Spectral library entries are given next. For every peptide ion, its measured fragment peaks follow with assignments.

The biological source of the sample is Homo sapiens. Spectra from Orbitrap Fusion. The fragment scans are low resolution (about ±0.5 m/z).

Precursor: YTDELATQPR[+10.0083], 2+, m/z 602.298
- 110.20;26
- 120.10;22
- 129.16;26
- 130.12;17
- 136.09;100
- 137.13;61
- 147.08;34
- 155.01;21
- 166.01;16
- 173.07;26
- 185.15;38 "y1"
- 192.06;42
- 199.13;19
- 201.04;53
- 217.03;25
- 221.11;18
- 230.04;15
- 237.05;56 "a2"
- 239.10;19
- 243.06;15
- 245.04;15
- 251.14;25
- 260.17;16
- 264.15;28 "y2-H2O"
- 265.05;16 "b2"
- 282.17;34 "y2"
- 314.14;42
- 315.16;88
- 350.01;16
- 380.17;17 "b3"
- 396.23;88
- 409.13;14
- 445.98;29
- 482.25;36
- 483.18;15
- 511.20;33 "y4"
- 546.60;18
- 567.12;15
- 582.31;69 "y5"
- 583.27;31 "y5 13C"
- 593.98;27
- 607.26;16
- 611.63;16
- 654.32;69
- 655.32;17
- 676.11;24
- 695.38;43 "y6"
- 696.42;24 "y6 13C"
- 773.36;17
- 791.37;83
- 792.25;28
- 819.18;35
- 824.40;35 "y7"
- 825.46;15 "y7 13C"
- 835.45;16
- 853.39;21
- 858.36;16
- 868.48;16
- 890.45;24
- 939.42;70 "y8"
- 940.45;41 "y8 13C"
- 953.68;15
- 1040.50;21 "y9"
- 1041.47;15 "y9 13C"
How sure: secure

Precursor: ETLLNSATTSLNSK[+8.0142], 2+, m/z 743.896
- 130.05;15
- 136.07;31
- 137.04;15
- 155.08;14 "y1"
- 159.10;39
- 185.12;84
- 187.15;14
- 195.07;22
- 199.14;20
- 203.11;26 "a2"
- 213.08;93 "b2-H2O"
- 215.13;16
- 216.08;21
- 227.18;14
- 231.06;46 "b2"
- 242.12;20 "y2"
- 280.16;13
- 283.17;14
- 298.05;14
- 308.18;24
- 326.14;77 "b3-H2O"
- 327.11;18
- 339.12;17 "y3-NH3"
- 344.10;39 "b3"
- 356.18;43 "y3"
- 357.13;13 "y3 13C"
- 379.14;13
- 402.14;13
- 404.68;27
- 469.24;15 "y4"
- 525.37;16
- 556.25;33 "y5"
- 657.29;35 "y6"
- 658.25;13 "b6"
- 671.27;42
- 672.25;16
- 675.43;13
- 734.94;18 "parent-H2O^2+"
- 758.40;55 "y7"
- 759.33;15 "y7 13C"
- 762.31;18
- 808.37;65
- 809.28;24
- 829.39;36 "y8"
- 830.49;13 "y8 13C"
- 916.47;65 "y9"
- 917.43;21 "y9 13C"
- 921.47;30
- 946.47;13
- 1013.42;35 "y10-NH3"
- 1014.48;15 "y10-NH3 13C"
- 1030.46;100 "y10"
- 1031.45;42 "y10 13C"
- 1033.58;25
- 1084.50;15
- 1126.50;13 "y11-NH3"
- 1143.57;50 "y11"
- 1144.53;23 "y11 13C"
- 1161.56;14
- 1198.56;18
- 1199.53;17
- 1262.60;16
- 1263.65;13
- 1333.62;15
How sure: secure

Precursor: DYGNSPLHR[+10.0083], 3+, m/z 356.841
- 107.06;10
- 110.13;31 "immonium H"
- 115.10;5
- 119.06;7
- 120.12;8
- 122.08;7
- 127.15;24
- 129.11;9
- 135.09;11
- 136.10;100 "immonium Y"
- 137.05;12
- 138.04;6
- 146.07;24
- 147.05;7
- 155.04;17
- 156.09;10
- 157.04;16
- 167.03;12
- 172.10;29
- 173.07;4
- 174.07;9
- 175.13;6
- 183.14;12
- 184.09;4
- 185.12;61 "y1"
- 188.05;14
- 191.07;12
- 195.03;5
- 196.06;5
- 206.07;18
- 207.13;6
- 214.12;7
- 216.03;4
- 224.11;4
- 231.13;9
- 233.07;13
- 234.07;8
- 241.09;6
- 242.09;7
- 251.08;98 "a2"
- 252.07;19
- 259.09;13
- 266.56;28 "y4^2+"
- 280.08;7
- 286.12;7
- 301.13;10
- 304.17;21 "y2-H2O"
- 310.15;6 "y5^2+"
- 311.10;7
- 321.21;4
- 322.15;46 "y2"
- 341.25;5
- 348.23;5
- 350.21;5
- 417.21;7 "y3-H2O"
- 434.39;4
- 435.25;46 "y3"
- 436.30;6 "y3 13C"
- 445.23;5
- 514.27;9
- 532.33;57 "y4"
- 533.30;11 "y4 13C"
- 619.31;18 "y5"
- 620.30;5 "y5 13C"
How sure: probable